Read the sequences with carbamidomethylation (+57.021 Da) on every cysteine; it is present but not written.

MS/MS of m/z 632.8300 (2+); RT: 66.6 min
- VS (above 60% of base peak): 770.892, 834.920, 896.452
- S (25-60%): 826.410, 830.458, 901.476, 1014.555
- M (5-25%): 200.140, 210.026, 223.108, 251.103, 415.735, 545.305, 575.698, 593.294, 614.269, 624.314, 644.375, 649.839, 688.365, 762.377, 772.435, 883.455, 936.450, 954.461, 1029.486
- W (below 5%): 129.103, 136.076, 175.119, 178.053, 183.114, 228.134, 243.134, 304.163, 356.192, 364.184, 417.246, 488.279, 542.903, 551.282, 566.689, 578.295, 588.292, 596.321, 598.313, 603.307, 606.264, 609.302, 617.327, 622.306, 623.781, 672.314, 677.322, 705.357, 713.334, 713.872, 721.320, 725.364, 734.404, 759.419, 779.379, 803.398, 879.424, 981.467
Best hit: SYIEQVQLER
Conf.: 99%
Formula: C55H89N15O19; Calculated monoisotopic mass: 1263.6459 Da; Error: -0.4 ppm; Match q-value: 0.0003; From protein: CYTH domain-containing protein (CHLRE_13g590300v5, A0A2K3D121)
Assigned peaks:
136.076	imm(Y)
175.119	y1+
223.108	a2+
251.103	b2+
304.163	y2+
356.192	internal-QVQ
364.184	b3+
417.246	y3+
545.305	y4+
624.314	p-NH3++
644.375	y5+
772.435	y6+
901.476	y7+
1014.555	y8+

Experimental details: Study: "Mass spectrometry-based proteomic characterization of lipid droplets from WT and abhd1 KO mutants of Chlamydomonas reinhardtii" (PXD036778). The biological material was derived from Chlamydomonas reinhardtii. Recorded for this sample: material: isolated lipid droplets; treatment: nitrogen starvation; genotype: abhd1-1 knockout. Protease for the digest: trypsin. Measurements were performed with Q Exactive HF as the instrument.